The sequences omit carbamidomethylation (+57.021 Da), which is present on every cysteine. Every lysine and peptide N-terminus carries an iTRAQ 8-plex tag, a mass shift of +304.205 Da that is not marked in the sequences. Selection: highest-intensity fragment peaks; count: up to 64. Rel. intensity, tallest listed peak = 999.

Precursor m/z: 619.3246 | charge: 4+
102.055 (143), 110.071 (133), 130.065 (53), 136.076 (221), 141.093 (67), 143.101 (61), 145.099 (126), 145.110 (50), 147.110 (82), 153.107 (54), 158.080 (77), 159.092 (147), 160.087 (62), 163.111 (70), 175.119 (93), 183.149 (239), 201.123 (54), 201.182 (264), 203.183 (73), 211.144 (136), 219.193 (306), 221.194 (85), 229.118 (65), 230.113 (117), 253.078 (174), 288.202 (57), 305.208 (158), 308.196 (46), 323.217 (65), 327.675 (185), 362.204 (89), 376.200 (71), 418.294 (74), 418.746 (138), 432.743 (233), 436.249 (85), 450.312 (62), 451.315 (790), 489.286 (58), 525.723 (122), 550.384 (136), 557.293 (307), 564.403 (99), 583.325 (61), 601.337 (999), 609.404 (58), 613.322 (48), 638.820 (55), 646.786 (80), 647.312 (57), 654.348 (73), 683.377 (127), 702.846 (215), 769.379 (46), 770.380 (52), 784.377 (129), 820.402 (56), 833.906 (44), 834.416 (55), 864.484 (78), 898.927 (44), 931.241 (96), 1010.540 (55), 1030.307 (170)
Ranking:
- MFADLQEHQYVEEVK: 0.99
Mods: only the fixed ones | Formula: C97[13C]14H172N26[15N]2O33S | Calculated mass: 2473.2773 Da | Precursor mass error: -3.2 ppm | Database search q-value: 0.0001 | Protein match: SUMO-activating enzyme subunit 1 (C7M84_017612, A0A423SJU6) | Observed mass: 2473.269 Da | Specificity: one end was not made by the enzyme | Residues whose order the peaks leave open: L5-Q6, E7-H8
Fragment ions:
102.055	E immonium
110.071	H immonium
136.076	Y immonium
436.249	b1+
451.315	y1+
550.384	y2+
583.325	b2+
638.820	b8++
654.348	b3+
702.846	b9++
769.379	b4+
784.377	b10++
833.906	b11++
1010.540	b6+

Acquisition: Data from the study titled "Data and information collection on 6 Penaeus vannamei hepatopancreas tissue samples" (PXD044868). The sample material stems from Penaeus vannamei. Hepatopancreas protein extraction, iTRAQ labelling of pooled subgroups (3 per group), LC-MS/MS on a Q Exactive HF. Digestion: trypsin. Acquired on Q Exactive HF.